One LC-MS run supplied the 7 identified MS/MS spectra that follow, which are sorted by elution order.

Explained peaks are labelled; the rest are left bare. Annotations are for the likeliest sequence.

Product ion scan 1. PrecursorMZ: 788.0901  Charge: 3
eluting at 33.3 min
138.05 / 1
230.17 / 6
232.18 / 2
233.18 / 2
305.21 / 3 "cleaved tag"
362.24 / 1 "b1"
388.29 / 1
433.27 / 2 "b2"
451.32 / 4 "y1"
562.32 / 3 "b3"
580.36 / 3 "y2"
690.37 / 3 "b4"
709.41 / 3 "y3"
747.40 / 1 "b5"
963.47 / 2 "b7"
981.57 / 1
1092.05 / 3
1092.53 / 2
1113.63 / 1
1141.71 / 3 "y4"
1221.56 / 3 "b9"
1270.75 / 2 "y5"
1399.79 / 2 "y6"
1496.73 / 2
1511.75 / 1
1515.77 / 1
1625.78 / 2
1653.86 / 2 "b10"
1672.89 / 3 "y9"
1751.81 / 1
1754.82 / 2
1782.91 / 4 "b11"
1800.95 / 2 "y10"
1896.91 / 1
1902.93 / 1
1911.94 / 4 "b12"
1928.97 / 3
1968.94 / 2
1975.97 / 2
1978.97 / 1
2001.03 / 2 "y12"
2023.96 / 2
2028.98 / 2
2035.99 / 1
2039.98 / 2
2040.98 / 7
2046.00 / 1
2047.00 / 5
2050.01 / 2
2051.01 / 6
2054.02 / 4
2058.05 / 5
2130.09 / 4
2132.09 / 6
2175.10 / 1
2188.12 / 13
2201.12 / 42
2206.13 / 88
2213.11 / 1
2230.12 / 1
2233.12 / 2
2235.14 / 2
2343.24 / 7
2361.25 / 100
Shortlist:
1. (+304.21)-GAEQGSEEEK(+304.21)EEK(+304.21): 0.90
Error: +0.1 ppm
Share of listed intensity explained: 13%
Bond coverage: 11 of 12

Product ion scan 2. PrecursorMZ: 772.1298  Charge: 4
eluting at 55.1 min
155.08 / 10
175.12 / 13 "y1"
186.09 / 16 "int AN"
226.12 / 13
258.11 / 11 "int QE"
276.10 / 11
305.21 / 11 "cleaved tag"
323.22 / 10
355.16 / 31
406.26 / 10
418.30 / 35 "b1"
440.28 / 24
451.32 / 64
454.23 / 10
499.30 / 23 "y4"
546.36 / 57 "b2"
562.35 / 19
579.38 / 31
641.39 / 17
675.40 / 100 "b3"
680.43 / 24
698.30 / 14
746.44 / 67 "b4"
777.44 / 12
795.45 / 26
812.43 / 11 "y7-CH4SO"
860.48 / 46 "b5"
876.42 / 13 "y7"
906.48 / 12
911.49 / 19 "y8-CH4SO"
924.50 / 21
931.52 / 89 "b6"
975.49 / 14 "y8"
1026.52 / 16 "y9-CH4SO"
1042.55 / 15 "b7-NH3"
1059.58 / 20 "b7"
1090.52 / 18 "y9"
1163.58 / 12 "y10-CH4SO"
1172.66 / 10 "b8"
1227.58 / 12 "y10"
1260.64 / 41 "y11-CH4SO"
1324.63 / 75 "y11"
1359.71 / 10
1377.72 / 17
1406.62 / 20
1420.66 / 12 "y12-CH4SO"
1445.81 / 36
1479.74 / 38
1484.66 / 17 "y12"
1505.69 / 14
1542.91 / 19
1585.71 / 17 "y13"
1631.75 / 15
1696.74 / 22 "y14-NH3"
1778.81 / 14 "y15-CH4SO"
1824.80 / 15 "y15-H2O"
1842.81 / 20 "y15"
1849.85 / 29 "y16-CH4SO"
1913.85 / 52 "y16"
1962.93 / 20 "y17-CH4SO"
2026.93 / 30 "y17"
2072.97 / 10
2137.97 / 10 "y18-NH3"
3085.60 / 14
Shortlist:
1. (+304.21)-LQEANAQLAEQTC(+57.02)PHDVEM(+15.99)TPVQR: 0.99
Error: -0.9 ppm
Share of listed intensity explained: 64%
Bond coverage: 18 of 23
Protein's organism: Rattus norvegicus

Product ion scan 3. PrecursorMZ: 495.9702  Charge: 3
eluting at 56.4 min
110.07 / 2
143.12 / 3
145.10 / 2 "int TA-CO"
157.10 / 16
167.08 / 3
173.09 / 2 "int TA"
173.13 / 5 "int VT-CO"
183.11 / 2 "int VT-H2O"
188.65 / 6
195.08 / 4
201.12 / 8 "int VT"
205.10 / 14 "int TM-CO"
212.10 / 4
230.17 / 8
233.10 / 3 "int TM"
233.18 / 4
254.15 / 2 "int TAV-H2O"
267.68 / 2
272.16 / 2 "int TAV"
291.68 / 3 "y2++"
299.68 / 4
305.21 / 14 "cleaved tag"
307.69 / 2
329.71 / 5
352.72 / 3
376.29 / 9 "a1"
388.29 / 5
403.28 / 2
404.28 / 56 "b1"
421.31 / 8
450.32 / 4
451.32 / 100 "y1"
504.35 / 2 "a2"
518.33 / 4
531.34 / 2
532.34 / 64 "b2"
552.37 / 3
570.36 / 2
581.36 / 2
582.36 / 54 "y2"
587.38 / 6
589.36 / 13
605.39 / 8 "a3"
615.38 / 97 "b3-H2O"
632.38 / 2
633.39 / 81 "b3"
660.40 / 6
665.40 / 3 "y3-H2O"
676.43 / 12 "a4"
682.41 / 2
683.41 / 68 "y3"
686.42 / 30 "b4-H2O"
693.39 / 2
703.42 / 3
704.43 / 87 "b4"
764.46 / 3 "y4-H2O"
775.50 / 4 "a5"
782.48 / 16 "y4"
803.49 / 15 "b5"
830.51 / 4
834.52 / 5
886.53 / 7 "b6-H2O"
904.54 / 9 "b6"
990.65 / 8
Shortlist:
1. (+304.21)-VQTAVTMK(+304.21): 0.99
Error: +0.4 ppm
Share of listed intensity explained: 84%
Bond coverage: 7 of 7

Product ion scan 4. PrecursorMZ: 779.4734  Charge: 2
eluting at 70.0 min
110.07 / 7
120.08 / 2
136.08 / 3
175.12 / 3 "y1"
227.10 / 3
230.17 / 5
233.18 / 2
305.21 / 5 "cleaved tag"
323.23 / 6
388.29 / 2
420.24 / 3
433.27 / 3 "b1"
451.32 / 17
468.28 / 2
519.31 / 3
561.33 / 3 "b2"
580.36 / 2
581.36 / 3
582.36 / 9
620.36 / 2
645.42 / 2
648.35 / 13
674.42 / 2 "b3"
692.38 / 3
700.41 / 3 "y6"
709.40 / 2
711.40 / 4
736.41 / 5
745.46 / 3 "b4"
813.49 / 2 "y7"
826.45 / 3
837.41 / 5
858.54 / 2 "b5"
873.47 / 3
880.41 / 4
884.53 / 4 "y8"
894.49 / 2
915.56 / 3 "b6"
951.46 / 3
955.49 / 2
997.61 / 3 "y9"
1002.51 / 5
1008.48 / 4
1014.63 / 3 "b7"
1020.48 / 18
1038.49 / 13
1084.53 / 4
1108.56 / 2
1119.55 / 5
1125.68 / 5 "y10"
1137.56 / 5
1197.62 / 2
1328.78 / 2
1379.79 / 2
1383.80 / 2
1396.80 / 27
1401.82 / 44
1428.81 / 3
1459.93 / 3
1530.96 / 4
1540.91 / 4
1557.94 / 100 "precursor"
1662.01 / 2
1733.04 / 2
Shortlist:
1. (+304.21)-QQLALGVLQQR: 0.90
Error: -0.0 ppm
Share of listed intensity explained: 34%
Bond coverage: 8 of 10

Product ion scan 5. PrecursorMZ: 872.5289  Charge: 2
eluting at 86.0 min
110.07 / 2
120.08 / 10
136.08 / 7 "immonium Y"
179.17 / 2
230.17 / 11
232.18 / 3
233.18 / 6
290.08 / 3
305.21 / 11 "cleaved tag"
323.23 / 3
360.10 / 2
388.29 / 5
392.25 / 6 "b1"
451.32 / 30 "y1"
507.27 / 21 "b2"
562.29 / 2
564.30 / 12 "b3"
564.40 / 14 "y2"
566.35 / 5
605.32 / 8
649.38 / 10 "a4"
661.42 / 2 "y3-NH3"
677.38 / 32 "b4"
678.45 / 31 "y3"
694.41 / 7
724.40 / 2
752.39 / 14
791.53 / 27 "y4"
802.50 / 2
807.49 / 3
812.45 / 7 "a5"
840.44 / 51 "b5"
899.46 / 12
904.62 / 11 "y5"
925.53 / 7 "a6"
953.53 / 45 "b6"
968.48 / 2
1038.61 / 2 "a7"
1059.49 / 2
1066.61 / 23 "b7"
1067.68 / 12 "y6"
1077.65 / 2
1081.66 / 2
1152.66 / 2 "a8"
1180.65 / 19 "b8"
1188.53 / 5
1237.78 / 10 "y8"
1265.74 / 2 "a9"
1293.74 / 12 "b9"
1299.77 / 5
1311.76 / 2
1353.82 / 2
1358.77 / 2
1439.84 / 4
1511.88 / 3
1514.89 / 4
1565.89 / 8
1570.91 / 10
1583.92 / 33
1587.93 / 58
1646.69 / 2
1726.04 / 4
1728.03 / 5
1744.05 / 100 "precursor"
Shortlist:
1. (+304.21)-SDGIYIINLK(+304.21): 0.99
Error: +0.3 ppm
Share of listed intensity explained: 66%
Bond coverage: 9 of 9
Likely interfering peptide: (+304.21)-GNEFFC(+57.02)EVDEDYIQDK(+304.21), 3+, precursor 872.75. Ions: y2 566.35, b3 605.32, y3 694.41, b4 752.39, y4 807.49, b5 899.46, b6 1059.49, b7 1188.53, b11 1646.69

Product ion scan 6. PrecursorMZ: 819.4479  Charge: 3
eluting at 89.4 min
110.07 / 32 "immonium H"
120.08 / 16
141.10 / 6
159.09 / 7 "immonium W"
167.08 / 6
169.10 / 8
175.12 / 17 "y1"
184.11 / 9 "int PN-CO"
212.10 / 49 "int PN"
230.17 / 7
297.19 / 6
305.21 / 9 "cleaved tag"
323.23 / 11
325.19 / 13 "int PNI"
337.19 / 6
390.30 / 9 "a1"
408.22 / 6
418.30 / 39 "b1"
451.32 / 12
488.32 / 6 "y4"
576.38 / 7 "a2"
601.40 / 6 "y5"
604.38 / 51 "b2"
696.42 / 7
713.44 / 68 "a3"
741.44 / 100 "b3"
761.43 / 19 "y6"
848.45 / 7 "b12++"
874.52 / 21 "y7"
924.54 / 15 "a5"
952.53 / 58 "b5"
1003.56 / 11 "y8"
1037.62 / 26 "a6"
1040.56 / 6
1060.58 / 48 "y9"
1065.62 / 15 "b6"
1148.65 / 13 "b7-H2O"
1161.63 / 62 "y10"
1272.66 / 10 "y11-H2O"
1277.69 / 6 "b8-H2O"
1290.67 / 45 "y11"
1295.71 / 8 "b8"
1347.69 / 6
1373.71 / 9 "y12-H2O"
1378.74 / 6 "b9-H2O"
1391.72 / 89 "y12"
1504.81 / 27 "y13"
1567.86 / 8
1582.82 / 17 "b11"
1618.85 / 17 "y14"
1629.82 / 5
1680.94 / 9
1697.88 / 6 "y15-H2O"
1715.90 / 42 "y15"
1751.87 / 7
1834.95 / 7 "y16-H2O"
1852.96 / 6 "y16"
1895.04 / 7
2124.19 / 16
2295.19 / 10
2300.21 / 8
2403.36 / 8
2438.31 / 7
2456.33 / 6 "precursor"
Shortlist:
1. (+304.21)-IWHPNITETGEIC(+57.02)LSLLR: 0.99
Error: +0.0 ppm
Share of listed intensity explained: 85%
Bond coverage: 15 of 17
Protein's organism: Rattus norvegicus

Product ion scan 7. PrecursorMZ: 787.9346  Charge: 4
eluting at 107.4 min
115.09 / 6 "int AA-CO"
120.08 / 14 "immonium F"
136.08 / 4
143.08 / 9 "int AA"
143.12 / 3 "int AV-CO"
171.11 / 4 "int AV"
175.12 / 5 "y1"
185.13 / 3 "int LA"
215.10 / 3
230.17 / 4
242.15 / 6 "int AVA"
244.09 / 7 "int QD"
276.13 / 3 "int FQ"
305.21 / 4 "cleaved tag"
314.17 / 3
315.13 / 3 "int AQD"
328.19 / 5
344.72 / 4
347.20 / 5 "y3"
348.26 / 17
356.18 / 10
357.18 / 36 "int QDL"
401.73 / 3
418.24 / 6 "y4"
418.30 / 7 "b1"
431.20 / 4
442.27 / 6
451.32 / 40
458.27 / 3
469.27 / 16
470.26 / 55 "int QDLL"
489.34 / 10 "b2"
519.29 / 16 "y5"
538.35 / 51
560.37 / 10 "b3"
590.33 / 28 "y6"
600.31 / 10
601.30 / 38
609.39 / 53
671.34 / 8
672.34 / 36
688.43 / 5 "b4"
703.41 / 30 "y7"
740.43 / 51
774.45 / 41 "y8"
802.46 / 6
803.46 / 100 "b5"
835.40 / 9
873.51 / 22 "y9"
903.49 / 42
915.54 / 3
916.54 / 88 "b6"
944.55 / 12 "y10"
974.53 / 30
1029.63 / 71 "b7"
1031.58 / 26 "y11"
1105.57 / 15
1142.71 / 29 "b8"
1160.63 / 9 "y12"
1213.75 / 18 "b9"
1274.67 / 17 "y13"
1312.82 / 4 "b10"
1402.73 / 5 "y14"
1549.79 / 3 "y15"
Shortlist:
1. (+304.21)-IAAQDLLLAVATDFQNESAVALATAATR: 0.99
Error: -0.2 ppm
Share of listed intensity explained: 60%
Bond coverage: 24 of 27
Protein's organism: Rattus norvegicus

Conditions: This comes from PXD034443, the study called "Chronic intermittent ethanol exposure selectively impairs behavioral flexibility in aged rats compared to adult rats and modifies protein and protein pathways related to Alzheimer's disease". The analysed material came from Rattus norvegicus. Recorded for this sample: material: hippocampus; time: young adult (8 weeks old at start); tmt mix: ethanol gavage and water gavage rats; fraction: 12. The sample was digested using trypsin. Mass spectrometer: Q Exactive HF.